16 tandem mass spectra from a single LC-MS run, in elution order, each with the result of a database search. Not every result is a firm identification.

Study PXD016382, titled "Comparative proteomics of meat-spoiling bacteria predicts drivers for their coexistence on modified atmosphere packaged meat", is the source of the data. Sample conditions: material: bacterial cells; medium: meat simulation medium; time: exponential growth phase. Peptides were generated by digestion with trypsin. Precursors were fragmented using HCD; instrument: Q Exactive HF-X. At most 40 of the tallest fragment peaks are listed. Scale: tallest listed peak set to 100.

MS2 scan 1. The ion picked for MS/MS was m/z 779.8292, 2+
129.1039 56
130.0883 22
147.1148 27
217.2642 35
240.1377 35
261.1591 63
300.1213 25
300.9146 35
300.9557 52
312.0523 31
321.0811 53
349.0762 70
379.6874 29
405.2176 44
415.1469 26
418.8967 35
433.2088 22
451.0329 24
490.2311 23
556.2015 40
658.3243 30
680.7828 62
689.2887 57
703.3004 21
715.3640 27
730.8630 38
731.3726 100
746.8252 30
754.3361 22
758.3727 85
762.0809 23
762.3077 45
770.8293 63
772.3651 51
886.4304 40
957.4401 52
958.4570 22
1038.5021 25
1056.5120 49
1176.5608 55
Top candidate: none found
Neutral mass: 1557.644 Da

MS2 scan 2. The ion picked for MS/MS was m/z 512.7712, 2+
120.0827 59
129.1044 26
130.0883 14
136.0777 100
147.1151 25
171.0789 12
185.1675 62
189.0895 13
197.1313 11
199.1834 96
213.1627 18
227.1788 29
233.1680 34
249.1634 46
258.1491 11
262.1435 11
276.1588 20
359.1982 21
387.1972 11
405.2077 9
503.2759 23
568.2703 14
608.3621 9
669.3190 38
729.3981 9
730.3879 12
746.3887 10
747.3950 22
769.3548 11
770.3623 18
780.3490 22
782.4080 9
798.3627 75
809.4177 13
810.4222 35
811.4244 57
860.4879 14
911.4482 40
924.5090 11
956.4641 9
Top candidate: ILETYEEK (very high)
Mods: none; Calculated mass: 1023.5124 Da; Neutral mass: 1023.528 Da
Assignments: y1-H2O 129.10; y1-NH3 130.09; Imm-Y 136.08; y1 147.12; a2 199.18; b2 227.18; y2-H2O 258.15; y2 276.16; y3-H2O 387.20; y3 405.21; y4 568.27; y5 669.32; y6-H2O 780.35; y6 798.36; y7 911.45

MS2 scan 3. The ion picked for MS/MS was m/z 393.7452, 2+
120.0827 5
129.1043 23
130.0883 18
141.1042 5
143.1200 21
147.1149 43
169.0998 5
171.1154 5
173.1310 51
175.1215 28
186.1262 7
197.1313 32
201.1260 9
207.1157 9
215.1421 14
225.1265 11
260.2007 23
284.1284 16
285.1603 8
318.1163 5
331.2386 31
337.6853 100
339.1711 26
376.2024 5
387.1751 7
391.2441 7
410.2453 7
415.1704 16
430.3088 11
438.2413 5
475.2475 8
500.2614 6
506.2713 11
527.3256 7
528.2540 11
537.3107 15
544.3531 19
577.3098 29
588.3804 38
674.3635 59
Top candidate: ELNVALK (high)
Mods: none; Calculated mass: 785.4647 Da; Neutral mass: 785.476 Da
Assignments: y1-H2O 129.10; y1-NH3 130.09; y1 147.11; a2 215.14; b2-H2O 225.13; y2 260.20; internal-NVA 285.16; y3 331.24; b3-H2O 339.17; y4 430.31; b4-H2O 438.24; y5-NH3 527.33; y5 544.35
Probably mixed in: IPADMLK/2 at m/z 394.23, with y3 391.24; y4 506.27; b5 528.25; y5 577.31; y6 674.36

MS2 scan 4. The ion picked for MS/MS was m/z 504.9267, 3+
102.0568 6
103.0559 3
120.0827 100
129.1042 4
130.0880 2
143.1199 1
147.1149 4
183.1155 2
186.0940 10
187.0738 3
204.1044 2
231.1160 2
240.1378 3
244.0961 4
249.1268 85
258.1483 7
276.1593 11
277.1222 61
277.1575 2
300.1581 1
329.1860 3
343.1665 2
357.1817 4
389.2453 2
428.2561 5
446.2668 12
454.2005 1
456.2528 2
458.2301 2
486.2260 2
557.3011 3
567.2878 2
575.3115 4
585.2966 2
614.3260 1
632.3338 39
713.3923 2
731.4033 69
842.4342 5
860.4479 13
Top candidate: unknown
Neutral mass: 1511.758 Da

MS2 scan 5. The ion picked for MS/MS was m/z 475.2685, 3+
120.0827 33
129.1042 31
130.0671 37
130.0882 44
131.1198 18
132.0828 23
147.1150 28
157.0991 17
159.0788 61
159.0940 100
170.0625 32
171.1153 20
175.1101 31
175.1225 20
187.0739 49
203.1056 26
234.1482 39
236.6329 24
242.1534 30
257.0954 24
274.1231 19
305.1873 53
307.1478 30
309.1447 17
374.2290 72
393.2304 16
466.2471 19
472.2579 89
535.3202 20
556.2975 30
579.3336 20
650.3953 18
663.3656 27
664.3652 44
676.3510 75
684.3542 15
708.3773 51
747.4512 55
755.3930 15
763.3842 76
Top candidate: TKQPTIAQYAFR (moderate)
Neutral mass: 1422.784 Da
Assignments: Imm-F 120.08; y3 393.23; y4 556.30; y5 684.35; y6 755.39

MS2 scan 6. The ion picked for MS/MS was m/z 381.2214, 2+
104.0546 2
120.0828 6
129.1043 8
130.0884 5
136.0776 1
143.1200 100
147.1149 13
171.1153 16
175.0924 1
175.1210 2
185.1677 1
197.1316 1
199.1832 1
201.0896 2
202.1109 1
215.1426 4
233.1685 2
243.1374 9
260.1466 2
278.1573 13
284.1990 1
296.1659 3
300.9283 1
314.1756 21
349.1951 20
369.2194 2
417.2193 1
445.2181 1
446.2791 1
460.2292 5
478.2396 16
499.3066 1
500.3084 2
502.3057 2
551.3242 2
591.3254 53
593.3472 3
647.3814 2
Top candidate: GILEAMK (high)
Mods: none; Calculated mass: 760.4153 Da; Neutral mass: 760.428 Da
Assignments: Imm-M 104.05; y1-H2O 129.10; y1-NH3 130.09; a2 143.12; y1 147.11; b2 171.12; internal-EA 201.09; internal-LE-CO 215.14; internal-LE 243.14; y2-H2O 260.15; y2 278.16; b3 284.20; y5²⁺ 296.17; internal-LEA 314.18; y3 349.20; internal-LEAM 445.22; y4-H2O 460.23; y4 478.24; y5 591.33

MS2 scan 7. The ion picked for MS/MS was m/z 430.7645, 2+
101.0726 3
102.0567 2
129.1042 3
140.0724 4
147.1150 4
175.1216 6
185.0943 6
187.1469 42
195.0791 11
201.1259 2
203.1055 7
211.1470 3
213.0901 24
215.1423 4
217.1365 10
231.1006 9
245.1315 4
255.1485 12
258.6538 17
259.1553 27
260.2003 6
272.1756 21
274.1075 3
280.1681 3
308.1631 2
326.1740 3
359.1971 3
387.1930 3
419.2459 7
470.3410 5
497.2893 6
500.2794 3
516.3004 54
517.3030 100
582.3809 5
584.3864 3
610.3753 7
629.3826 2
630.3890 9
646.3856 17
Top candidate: no confident match
Neutral mass: 859.514 Da

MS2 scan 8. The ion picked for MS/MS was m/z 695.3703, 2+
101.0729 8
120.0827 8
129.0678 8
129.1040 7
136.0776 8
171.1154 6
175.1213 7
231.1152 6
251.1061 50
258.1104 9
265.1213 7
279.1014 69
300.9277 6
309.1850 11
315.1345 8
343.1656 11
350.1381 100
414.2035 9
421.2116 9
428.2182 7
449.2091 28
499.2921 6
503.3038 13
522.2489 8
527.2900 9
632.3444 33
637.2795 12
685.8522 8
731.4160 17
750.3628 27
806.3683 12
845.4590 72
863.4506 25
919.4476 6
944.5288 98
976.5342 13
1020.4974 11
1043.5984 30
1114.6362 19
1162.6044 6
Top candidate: no reliable match
Neutral mass: 1388.726 Da

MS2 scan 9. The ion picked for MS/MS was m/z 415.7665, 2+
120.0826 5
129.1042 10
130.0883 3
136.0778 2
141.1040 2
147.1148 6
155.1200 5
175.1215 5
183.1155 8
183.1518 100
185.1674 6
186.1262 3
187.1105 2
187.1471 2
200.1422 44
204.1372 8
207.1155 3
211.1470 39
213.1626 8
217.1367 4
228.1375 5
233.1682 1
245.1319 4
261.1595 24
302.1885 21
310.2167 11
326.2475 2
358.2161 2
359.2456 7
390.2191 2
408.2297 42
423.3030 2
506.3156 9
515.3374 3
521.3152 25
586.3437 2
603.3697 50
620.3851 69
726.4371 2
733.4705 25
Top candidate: unassigned
Neutral mass: 829.518 Da

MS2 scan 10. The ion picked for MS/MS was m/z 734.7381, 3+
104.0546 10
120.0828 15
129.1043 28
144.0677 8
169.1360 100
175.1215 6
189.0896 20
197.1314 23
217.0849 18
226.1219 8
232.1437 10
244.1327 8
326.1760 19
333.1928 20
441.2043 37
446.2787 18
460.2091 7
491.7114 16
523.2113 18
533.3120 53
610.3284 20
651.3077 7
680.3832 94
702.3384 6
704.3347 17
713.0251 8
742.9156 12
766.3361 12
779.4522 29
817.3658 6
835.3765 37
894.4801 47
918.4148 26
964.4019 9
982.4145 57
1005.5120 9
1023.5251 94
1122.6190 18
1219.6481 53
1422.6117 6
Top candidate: unidentified
Neutral mass: 2201.192 Da

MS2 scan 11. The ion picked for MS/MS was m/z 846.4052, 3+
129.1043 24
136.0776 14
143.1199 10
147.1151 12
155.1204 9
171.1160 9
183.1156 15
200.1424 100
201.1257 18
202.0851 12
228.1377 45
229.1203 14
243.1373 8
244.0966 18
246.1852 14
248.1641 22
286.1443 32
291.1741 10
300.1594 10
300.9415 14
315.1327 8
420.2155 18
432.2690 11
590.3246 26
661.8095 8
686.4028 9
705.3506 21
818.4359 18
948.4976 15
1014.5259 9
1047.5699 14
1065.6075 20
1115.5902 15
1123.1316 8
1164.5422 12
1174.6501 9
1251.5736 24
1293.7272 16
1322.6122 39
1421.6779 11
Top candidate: no confident match
Neutral mass: 2536.194 Da

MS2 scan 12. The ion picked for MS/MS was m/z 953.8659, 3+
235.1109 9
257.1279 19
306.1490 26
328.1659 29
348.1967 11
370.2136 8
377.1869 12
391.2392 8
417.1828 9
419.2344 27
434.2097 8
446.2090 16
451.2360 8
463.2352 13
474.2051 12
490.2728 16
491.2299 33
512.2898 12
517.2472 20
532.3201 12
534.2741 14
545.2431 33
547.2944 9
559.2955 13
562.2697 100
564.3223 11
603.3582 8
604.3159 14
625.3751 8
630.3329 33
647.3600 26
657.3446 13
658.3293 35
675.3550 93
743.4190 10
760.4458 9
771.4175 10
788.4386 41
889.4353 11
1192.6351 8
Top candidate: no peptide assigned
Neutral mass: 2858.576 Da

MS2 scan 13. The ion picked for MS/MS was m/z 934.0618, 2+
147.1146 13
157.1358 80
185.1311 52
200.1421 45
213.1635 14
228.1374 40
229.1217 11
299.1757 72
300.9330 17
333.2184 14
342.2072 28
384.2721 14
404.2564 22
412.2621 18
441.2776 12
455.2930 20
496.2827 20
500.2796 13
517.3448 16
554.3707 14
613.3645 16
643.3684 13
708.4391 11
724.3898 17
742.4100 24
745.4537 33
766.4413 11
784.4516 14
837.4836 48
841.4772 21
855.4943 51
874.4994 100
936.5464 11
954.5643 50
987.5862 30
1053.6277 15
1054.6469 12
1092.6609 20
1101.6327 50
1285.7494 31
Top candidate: no confident match
Neutral mass: 1866.109 Da

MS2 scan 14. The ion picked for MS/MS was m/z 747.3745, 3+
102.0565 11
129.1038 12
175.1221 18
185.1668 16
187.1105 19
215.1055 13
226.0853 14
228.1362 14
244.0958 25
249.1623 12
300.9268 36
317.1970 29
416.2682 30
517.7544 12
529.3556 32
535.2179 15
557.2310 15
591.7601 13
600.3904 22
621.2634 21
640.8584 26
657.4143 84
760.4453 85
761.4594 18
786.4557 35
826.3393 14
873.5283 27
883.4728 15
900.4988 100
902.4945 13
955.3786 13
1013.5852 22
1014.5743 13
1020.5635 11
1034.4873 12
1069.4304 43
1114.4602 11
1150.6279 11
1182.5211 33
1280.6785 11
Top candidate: no confident match
Neutral mass: 2239.102 Da

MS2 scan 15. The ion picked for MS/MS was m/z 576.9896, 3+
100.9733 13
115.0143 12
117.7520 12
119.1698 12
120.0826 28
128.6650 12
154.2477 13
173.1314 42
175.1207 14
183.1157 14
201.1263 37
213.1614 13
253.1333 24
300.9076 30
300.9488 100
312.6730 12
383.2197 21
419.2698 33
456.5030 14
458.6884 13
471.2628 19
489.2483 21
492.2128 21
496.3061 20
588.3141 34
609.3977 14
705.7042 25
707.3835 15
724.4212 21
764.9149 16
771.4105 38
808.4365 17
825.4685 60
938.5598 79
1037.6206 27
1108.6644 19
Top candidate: LSSDFAAVITDLLAHR (very high)
Mods: none; Calculated mass: 1727.9206 Da; Neutral mass: 1727.947 Da
Assignments: Imm-F 120.08; a2 173.13; y1 175.12; b2-H2O 183.12; b2 201.13; internal-VI 213.16; y3 383.22; y4 496.31; y5 609.40; y6-NH3 707.38; y6 724.42; y14²⁺ 764.91; y15²⁺ 808.44; y7 825.47; y8 938.56; y9 1037.62; y10 1108.66

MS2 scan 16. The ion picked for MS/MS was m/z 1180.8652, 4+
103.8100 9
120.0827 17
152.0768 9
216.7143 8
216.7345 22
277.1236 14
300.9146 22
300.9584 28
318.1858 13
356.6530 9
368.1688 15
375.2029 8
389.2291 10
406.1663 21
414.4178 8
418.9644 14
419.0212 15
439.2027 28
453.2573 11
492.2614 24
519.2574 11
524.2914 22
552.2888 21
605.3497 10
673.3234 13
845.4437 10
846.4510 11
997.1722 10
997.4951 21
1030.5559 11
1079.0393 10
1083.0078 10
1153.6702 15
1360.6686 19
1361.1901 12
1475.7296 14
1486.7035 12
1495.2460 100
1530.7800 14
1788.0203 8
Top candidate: no peptide assigned
Neutral mass: 4719.432 Da